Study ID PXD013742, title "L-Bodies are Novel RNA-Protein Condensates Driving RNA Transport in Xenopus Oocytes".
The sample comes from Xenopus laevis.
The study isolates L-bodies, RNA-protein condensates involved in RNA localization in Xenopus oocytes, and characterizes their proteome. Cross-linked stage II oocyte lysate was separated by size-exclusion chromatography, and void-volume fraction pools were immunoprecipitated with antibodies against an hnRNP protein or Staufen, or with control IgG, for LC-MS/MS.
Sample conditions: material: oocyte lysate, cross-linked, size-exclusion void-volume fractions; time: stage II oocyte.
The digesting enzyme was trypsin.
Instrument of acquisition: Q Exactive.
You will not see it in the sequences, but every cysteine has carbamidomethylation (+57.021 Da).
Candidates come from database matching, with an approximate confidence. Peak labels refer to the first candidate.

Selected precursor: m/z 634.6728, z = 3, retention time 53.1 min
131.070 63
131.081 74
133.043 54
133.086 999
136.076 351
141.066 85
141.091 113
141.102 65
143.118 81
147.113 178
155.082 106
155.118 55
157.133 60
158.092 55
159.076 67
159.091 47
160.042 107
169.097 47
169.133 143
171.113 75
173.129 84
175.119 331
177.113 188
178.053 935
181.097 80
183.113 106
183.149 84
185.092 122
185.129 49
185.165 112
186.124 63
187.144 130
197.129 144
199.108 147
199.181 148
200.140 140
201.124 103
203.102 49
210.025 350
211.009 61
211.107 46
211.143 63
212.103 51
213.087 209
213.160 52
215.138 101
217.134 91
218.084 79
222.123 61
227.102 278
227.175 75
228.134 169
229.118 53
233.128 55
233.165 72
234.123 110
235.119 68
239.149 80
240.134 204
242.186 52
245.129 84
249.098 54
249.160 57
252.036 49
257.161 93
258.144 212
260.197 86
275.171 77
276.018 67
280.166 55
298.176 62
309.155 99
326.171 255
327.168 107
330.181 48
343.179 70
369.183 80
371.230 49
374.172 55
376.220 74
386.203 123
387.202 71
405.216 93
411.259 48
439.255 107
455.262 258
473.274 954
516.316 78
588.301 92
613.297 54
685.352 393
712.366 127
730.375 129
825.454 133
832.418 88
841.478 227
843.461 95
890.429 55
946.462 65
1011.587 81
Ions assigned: 147.11 y1 | 275.17 y2 | 376.22 y3 | 473.27 y4 | 588.30 y5 | 685.35 y6 | 343.18 y6^2 | 832.42 y7 | 946.46 y8 | 258.14 b2 | 405.22 b3 | 730.38 b6 | 843.46 b7 | 257.16 y2-H2O | 455.26 y4-H2O | 228.13 y4-H2O^2 | 240.13 b2-H2O | 387.20 b3-H2O | 613.30 b5-H2O | 712.37 b6-H2O | 825.45 b7-H2O | 309.16 int. PTQ-H2O | 326.17 int. PEV | 327.17 int. PTQ | 374.17 int. FPE | 439.26 int. PEVI
First choice: EKFPEVIINFPDPTQK (confidence 0.99)
Mods: none
Elemental formula: C89H136N20O26
Calculated mass: 1900.9935 Da
Backbone bonds with an ion: 12 of 15
Precursor neutral mass: 1900.997 Da
Residues whose order the peaks leave open: E1-K2, P4-V6